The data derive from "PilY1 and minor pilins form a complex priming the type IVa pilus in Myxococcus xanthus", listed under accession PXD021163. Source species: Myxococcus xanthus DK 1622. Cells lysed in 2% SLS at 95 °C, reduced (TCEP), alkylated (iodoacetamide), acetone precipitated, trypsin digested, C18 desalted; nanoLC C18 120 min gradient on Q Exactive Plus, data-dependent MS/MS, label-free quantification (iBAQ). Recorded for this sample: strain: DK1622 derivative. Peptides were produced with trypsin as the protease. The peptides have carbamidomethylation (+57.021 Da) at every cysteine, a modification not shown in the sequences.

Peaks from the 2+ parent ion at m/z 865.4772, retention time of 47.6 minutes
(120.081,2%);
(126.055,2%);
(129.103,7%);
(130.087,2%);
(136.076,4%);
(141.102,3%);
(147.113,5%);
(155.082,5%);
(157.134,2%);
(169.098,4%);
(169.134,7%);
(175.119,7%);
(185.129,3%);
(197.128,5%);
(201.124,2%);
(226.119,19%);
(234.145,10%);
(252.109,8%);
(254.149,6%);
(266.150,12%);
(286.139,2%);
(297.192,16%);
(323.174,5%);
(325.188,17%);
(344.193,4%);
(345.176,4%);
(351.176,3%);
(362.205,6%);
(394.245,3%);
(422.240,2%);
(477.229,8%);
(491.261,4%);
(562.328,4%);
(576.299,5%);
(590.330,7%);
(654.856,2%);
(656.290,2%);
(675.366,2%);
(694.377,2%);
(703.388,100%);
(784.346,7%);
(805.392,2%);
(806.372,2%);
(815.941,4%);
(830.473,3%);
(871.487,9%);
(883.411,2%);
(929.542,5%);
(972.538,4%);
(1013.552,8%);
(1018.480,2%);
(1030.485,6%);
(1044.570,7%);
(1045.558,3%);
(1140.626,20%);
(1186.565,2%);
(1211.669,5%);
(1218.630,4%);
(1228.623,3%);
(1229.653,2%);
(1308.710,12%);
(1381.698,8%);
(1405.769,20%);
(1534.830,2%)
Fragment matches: 147.113 y(1) +K, 234.145 y(2) +S, 362.205 y(3) +Q, 477.229 y(4) +D, 576.299 y(5) +V, 675.366 y(6) +V, 871.487 y(8) +PV, 972.538 y(9) +T, 1140.626 y(11) +PA, 1211.669 y(12) +A, 1308.710 y(13) +P, 654.856 y(13)^2, 1405.769 y(14) +P, 703.388 y(14)^2, 815.941 y(17)^2 +PGA, 197.128 b(2) +VP, 254.149 b(3) +G, 325.188 b(4) +A, 422.240 b(5) +P, 590.330 b(7) +PA, 129.103 y(1)-18, 130.087 y(1)-17, 344.193 y(3)-18, 345.176 y(3)-17, 694.377 y(14)-18^2, 169.134 a(2), 297.192 a(4), 394.245 a(5), 141.102 int AP-28, 155.082 int PG, 169.098 int AP, 226.119 int PGA, 266.150 int APP, 323.174 int PGAP, 491.261 int PGAPPA
Leading candidate: VPGAPPAPATPVVVDQSK
Est. probability: 0.99
Calculated monoisotopic mass: 1728.9410 Da | Precursor error: -0.7 ppm | Explained intensity: 77% | Bonds covered: 15 of 17 | Protein: Lipoprotein (MXAN_5315, Q1D1K7) | Protein's organism: Myxococcus xanthus | Neutral mass: 1728.940 Da | Stretches of unproven order: P8-A9, P11-V12
Looks chimeric with: LAGSDTGVFVGASGSDYK, charge 2, m/z 865.92; its peaks: 185.129 b(2), 656.290 y(6), 784.346 y(8), 883.411 y(9), 1030.485 y(10)